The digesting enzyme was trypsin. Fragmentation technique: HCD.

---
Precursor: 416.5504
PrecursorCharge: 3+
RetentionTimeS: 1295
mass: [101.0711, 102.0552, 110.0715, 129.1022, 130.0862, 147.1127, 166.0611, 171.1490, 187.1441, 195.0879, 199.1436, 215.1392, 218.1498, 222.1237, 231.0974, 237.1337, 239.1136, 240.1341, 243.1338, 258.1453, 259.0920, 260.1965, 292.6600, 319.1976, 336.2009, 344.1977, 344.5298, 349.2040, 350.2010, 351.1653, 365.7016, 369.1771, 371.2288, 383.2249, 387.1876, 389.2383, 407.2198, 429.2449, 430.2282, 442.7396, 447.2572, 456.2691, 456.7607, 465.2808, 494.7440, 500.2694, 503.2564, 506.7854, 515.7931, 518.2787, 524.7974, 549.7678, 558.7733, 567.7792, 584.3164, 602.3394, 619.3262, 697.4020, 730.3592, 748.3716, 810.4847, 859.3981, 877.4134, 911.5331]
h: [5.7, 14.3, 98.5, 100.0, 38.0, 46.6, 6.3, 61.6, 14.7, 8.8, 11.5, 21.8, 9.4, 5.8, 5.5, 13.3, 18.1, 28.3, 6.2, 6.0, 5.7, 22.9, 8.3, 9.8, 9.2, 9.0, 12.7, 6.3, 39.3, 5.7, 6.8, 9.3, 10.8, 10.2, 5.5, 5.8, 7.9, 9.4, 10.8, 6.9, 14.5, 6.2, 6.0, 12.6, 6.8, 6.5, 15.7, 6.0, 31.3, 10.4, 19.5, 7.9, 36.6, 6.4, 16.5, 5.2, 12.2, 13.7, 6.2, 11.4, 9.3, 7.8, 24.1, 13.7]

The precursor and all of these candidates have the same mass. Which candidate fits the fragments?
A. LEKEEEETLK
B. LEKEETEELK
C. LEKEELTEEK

B fits best. Ion types: b and y; matched: 10 for A, 14 for B and 9 for C.

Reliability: 0.99
Fragment ions: y1 147.1127, y2 260.1965, y3 389.2383, y4 518.2787, y5 619.3262, y6 748.3716, y7 877.4134, y8(2+) 503.2564, y9(2+) 567.7792, b2 243.1338, b3 371.2288, b4 500.2694, b6 730.3592, b7 859.3981, y1-18 129.1022, y1-17 130.0862, y8-17(2+) 494.7440, y9-18(2+) 558.7733, a2 215.1392, internal EKE-18 369.1771, internal EKE 387.1876, imm E 102.0552